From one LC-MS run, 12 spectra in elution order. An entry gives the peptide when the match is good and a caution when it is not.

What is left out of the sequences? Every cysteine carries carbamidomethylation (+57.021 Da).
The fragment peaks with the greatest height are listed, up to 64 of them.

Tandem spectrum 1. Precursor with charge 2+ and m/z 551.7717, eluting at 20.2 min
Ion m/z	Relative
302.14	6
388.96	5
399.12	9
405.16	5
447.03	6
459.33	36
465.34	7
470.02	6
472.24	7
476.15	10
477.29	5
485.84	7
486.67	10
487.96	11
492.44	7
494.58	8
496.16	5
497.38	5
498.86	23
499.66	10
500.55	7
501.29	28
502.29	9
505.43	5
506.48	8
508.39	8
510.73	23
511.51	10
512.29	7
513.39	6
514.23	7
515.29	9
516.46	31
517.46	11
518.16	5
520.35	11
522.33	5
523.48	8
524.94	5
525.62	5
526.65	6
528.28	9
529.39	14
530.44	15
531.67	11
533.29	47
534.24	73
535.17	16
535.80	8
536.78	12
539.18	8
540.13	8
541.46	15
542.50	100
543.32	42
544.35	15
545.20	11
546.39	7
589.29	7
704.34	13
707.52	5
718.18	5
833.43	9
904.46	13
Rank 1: TPAEDISNQK
Conf.: 0.99
Theoretical neutral mass: 1101.5302 Da | Precursor error: -1.2 ppm | Neutral mass: 1101.529 Da
Annotated peaks: 399.12 is b4, 476.15 is y4, 496.16 is b5-H2O, 501.29 is y9²⁺, 514.23 is b5, 542.50 is prec-H2O²⁺, 589.29 is y5, 704.34 is y6, 833.43 is y7, 904.46 is y8

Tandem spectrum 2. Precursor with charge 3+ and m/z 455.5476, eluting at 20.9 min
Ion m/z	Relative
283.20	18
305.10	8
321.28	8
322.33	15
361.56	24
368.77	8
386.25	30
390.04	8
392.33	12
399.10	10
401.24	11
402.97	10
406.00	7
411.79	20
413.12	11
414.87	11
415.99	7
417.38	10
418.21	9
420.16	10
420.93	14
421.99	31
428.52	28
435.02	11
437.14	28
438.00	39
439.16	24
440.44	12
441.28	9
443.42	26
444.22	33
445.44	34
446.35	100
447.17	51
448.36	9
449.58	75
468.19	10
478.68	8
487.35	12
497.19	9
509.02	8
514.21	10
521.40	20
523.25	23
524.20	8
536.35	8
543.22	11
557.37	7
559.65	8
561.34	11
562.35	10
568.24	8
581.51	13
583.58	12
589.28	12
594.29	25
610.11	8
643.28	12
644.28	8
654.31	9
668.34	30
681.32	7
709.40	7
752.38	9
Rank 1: KAQDAEQAMMNK
Conf.: 0.99
Theoretical neutral mass: 1363.6224 Da | Precursor error: -1.1 ppm | Neutral mass: 1363.621 Da
Annotated peaks: 322.33 is b6²⁺, 386.25 is b7²⁺, 392.33 is y3, 421.99 is b8²⁺, 443.42 is b4, 449.58 is prec-H2O³⁺, 487.35 is b9²⁺, 514.21 is b5, 523.25 is y4, 524.20 is y4 isotope, 583.58 is y10²⁺, 594.29 is y5, 610.11 is b11²⁺ or y11-H2O²⁺, 643.28 is b6

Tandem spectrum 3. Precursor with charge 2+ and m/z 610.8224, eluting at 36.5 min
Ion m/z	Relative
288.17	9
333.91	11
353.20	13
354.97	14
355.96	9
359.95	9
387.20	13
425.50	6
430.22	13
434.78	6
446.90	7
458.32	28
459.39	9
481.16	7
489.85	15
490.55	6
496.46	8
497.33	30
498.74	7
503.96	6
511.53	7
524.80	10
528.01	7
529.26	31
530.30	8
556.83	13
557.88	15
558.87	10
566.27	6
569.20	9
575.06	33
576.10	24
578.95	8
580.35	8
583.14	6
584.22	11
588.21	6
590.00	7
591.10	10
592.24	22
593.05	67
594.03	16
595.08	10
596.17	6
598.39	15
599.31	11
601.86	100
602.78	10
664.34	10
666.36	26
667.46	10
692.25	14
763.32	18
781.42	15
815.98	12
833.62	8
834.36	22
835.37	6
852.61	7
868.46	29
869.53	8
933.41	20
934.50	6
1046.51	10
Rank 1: (pyro)-QIQSDHAAVLR
Conf.: 0.99
Theoretical neutral mass: 1219.6309 Da | Precursor error: -0.6 ppm | Neutral mass: 1219.630 Da
Annotated peaks: 288.17 is y2, 333.91 is y6²⁺, 353.20 is b3, 387.20 is y3, 434.78 is y8²⁺, 458.32 is y4, 459.39 is y4 isotope, 498.74 is y9²⁺, 529.26 is y5, 530.30 is y5 isotope, 601.86 is prec-H2O²⁺, 666.36 is y6, 667.46 is y6 isotope, 692.25 is b6, 763.32 is b7, 781.42 is y7, 834.36 is b8, 835.37 is b8 isotope, 868.46 is y8, 869.53 is y8 isotope, 933.41 is b9, 934.50 is b9 isotope, 1046.51 is b10

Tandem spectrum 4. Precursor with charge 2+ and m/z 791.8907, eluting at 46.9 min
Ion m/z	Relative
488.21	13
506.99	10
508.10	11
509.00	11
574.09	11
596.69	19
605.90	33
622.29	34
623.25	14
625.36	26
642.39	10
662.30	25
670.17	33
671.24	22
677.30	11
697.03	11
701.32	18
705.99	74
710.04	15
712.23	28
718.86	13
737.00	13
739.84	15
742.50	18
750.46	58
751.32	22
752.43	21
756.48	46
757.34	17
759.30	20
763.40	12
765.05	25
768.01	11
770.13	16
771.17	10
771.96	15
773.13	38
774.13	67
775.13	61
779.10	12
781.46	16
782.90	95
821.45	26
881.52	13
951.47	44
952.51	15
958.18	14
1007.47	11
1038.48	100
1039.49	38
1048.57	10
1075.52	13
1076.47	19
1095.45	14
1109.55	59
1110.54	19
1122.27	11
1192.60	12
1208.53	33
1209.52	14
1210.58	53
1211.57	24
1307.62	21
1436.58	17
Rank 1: GDSLTASYYHIVEK
Conf.: 0.99
Theoretical neutral mass: 1581.7675 Da | Precursor error: -0.4 ppm | Neutral mass: 1581.767 Da
Annotated peaks: 488.21 is y4, 605.90 is y10²⁺, 625.36 is y5, 662.30 is y11²⁺, 705.99 is y12²⁺, 763.40 is y13²⁺, 782.90 is prec-H2O²⁺, 951.47 is y7, 952.51 is y7 isotope, 1038.48 is y8, 1039.49 is y8 isotope, 1095.45 is b10, 1109.55 is y9, 1110.54 is y9 isotope, 1192.60 is y10-H2O, 1208.53 is b11, 1209.52 is b11 isotope, 1210.58 is y10, 1211.57 is y10 isotope, 1307.62 is b12, 1436.58 is b13

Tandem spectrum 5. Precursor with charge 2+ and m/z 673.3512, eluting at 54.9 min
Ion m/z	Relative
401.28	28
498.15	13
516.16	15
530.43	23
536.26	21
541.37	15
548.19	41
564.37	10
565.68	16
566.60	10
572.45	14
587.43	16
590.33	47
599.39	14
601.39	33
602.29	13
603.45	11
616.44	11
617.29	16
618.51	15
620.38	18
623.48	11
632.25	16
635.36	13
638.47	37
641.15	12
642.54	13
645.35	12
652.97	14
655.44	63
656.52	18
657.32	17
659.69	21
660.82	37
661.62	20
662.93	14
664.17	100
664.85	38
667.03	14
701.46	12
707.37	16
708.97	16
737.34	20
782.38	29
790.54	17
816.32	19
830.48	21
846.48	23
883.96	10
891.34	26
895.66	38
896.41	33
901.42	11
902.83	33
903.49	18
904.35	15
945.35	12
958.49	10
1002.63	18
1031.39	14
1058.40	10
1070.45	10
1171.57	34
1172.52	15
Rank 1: (ac)-TAETATQAELLR
Conf.: 0.99
Theoretical neutral mass: 1344.6885 Da | Precursor error: -0.5 ppm | Neutral mass: 1344.688 Da
Annotated peaks: 401.28 is y3, 498.15 is b5-H2O, 516.16 is b5, 530.43 is y4, 601.39 is y5, 602.29 is y5 isotope, 617.29 is b6, 664.17 is prec-H2O²⁺, 816.32 is b8, 830.48 is y7, 901.42 is y8, 945.35 is b9, 1002.63 is y9, 1171.57 is b11, 1172.52 is b11 isotope

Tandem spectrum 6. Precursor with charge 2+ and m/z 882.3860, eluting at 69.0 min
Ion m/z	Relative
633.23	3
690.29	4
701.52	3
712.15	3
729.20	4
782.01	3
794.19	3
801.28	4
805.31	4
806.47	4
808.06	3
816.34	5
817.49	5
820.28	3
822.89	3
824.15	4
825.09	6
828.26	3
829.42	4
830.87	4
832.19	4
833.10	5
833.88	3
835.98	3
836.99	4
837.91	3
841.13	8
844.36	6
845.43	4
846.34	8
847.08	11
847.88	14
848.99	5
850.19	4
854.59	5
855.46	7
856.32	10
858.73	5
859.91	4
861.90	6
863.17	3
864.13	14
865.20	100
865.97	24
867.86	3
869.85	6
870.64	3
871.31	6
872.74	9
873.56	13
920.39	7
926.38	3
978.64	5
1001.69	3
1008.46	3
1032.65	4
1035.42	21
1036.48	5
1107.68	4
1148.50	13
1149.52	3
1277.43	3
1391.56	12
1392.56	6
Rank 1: WWNEIDDDGNSVWK
Conf.: 0.90
Theoretical neutral mass: 1762.7587 Da | Precursor error: -0.7 ppm | Neutral mass: 1762.757 Da
Annotated peaks: 633.23 is y5, 690.29 is y6, 805.31 is y7, 816.34 is a6, 844.36 is b6, 845.43 is b6 isotope, 873.56 is prec-H2O²⁺, 920.39 is y8, 1035.42 is y9, 1036.48 is y9 isotope, 1148.50 is y10, 1149.52 is y10 isotope, 1391.56 is y12, 1392.56 is y12 isotope

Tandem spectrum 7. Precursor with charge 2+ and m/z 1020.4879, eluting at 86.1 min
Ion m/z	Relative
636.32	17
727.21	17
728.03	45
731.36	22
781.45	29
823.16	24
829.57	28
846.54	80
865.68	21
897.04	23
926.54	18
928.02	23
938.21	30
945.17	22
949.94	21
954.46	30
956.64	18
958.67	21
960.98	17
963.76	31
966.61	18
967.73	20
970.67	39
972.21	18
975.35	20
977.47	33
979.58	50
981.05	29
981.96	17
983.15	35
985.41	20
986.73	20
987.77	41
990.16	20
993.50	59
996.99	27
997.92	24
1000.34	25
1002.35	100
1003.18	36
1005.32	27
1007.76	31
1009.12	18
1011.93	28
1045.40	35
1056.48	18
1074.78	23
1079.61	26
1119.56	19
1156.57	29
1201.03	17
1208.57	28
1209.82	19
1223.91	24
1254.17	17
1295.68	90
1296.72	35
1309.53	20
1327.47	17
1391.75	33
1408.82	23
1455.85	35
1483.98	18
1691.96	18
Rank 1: SCTPDALSYNSLIDWLGK
Conf.: 0.90
Theoretical neutral mass: 2038.9670 Da | Precursor error: -2.8 ppm | Neutral mass: 2038.961 Da
Annotated peaks: 727.21 is b7-H2O, 731.36 is y6, 846.54 is y15²⁺, 897.04 is y16²⁺, 977.47 is y17²⁺ or b9-H2O, 1045.40 is y9, 1208.57 is y10, 1295.68 is y11, 1296.72 is y11 isotope, 1309.53 is b12, 1408.82 is y12, 1691.96 is y15

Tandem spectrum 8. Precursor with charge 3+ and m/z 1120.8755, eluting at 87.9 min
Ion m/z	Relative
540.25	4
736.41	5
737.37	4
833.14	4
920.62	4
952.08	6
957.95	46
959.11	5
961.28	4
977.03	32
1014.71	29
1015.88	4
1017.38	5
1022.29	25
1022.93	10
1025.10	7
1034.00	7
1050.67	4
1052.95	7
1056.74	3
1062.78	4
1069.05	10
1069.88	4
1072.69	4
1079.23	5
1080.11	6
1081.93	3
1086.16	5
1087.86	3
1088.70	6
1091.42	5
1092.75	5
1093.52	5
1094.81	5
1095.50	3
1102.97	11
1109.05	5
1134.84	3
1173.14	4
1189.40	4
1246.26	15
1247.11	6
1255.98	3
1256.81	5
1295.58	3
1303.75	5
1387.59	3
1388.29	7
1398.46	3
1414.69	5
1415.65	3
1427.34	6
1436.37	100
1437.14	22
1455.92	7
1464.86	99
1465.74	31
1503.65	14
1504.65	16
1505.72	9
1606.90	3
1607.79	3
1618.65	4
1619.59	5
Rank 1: VGYIGPPADFNYDTWHLGTGPDTLVEIAEGR
Conf.: 0.90
Theoretical neutral mass: 3359.6099 Da | Precursor error: -1.5 ppm | Neutral mass: 3359.605 Da
Annotated peaks: 833.14 is y16²⁺, 957.95 is y26³⁺, 1014.71 is y28³⁺, 1017.38 is b10, 1034.00 is y19²⁺, 1052.95 is b19²⁺, 1069.05 is y29³⁺, 1246.26 is y22²⁺, 1256.81 is y12, 1303.75 is y23²⁺, 1387.59 is y25²⁺, 1414.69 is y14, 1415.65 is y14 isotope, 1436.37 is y26²⁺, 1464.86 is y27²⁺

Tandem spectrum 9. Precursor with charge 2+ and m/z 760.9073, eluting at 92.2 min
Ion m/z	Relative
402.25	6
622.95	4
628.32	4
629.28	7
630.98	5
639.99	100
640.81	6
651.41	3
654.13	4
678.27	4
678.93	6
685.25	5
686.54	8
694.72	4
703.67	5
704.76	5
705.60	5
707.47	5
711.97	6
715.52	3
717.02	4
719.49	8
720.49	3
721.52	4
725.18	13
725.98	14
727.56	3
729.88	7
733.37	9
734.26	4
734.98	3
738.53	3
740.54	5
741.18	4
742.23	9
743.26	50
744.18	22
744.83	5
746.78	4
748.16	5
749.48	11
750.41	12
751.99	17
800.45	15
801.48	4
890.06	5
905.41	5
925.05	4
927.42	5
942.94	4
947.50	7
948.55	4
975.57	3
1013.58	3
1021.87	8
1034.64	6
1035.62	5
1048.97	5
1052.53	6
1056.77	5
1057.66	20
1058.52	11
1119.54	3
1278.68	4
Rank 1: ELPFSFGDLLNLR
Conf.: 0.99
Theoretical neutral mass: 1519.8035 Da | Precursor error: -2.3 ppm | Neutral mass: 1519.800 Da
Annotated peaks: 402.25 is y3, 628.32 is y5, 639.99 is y11²⁺, 743.26 is y6, 744.18 is y6 isotope, 750.41 is a7, 751.99 is prec-H2O²⁺, 800.45 is y7, 801.48 is y7 isotope, 947.50 is y8, 948.55 is y8 isotope, 1034.64 is y9, 1119.54 is b10, 1278.68 is y11

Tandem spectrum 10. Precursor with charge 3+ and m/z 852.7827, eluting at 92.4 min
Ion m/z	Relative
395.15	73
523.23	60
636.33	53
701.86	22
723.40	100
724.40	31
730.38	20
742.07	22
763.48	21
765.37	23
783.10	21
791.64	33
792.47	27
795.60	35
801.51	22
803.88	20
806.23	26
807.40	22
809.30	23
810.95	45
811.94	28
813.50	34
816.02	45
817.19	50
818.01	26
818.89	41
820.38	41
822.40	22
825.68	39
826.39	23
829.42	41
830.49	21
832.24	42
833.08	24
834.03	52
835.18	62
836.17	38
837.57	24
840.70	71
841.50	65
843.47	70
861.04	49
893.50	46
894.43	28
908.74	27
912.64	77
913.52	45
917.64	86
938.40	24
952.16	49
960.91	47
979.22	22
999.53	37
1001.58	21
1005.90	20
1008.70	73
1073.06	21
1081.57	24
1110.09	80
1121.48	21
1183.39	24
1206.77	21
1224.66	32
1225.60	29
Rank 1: QTVLGTPTEIAIFEYGLSLQGYR
Conf.: 0.90
Theoretical neutral mass: 2555.3272 Da | Precursor error: -0.3 ppm | Neutral mass: 2555.326 Da
Annotated peaks: 395.15 is y3, 523.23 is y4, 636.33 is y5, 723.40 is y6, 724.40 is y6 isotope, 742.07 is b14-H2O²⁺, 861.04 is b16²⁺, 893.50 is y8, 894.43 is y8 isotope, 917.64 is b17²⁺, 952.16 is b18-H2O²⁺, 960.91 is b18²⁺, 979.22 is y17²⁺, 1008.70 is b19-H2O²⁺, 1081.57 is b20²⁺, 1110.09 is b21²⁺, 1224.66 is b12, 1225.60 is b12 isotope

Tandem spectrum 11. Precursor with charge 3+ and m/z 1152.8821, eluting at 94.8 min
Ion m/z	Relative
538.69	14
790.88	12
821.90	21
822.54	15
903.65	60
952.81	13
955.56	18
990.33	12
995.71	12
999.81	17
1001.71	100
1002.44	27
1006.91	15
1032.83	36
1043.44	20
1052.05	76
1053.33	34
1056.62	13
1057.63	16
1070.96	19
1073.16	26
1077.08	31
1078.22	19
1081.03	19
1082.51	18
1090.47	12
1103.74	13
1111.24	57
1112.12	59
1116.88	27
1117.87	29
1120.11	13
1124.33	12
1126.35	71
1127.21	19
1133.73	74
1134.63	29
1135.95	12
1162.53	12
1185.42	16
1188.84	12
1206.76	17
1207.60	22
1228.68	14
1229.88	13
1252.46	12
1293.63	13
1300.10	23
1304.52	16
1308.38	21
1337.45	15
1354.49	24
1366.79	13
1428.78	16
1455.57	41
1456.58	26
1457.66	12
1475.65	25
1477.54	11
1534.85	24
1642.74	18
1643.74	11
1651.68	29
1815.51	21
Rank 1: TTNPEEADWFYTPVYPTCDLTPSGLPLPFK
Conf.: 0.90
Theoretical neutral mass: 3455.6272 Da | Precursor error: -0.8 ppm | Neutral mass: 3455.624 Da
Annotated peaks: 821.90 is y15²⁺, 903.65 is y16²⁺, 952.81 is y17²⁺, 955.56 is y9, 1001.71 is y18²⁺, 1006.91 is b17²⁺, 1052.05 is y19²⁺, 1056.62 is y10, 1133.73 is y20²⁺, 1207.60 is y21²⁺, 1300.10 is y22²⁺ or b22²⁺, 1337.45 is b11-NH3, 1354.49 is b11, 1428.78 is b25²⁺, 1455.57 is b12, 1456.58 is b12 isotope, 1477.54 is b26²⁺, 1642.74 is y15, 1643.74 is y15 isotope, 1651.68 is b14

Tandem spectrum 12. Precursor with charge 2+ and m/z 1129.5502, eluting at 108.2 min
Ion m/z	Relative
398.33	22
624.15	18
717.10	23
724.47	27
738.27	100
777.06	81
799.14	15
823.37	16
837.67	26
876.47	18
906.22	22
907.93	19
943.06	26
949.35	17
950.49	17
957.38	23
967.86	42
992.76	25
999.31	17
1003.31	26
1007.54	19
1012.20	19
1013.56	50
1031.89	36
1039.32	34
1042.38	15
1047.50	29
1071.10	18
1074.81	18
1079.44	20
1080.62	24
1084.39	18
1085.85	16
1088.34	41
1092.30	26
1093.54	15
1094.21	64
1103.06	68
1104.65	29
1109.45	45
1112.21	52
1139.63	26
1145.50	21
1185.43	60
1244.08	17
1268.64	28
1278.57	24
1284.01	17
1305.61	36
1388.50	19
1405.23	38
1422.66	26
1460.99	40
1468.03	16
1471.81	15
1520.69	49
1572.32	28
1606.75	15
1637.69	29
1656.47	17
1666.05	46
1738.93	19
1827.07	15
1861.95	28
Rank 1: SMLEELESM(ox)LEIVDPQPPGK
Conf.: 0.70
Alternative assignments: SM(ox)LEELESMLEIVDPQPPGK (prob. 0.20)
Same sequence; the site is what is uncertain.
Neutral mass: 2257.086 Da
Annotated peaks for the leading candidate: 398.33 is y4, 738.27 is y7, 837.67 is y8, 950.49 is y9, 1079.44 is y10, 1520.69 is b13

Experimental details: The digestion used trypsin. Fragment ions were generated by CID. Expect fragment mass errors of up to 0.5 m/z.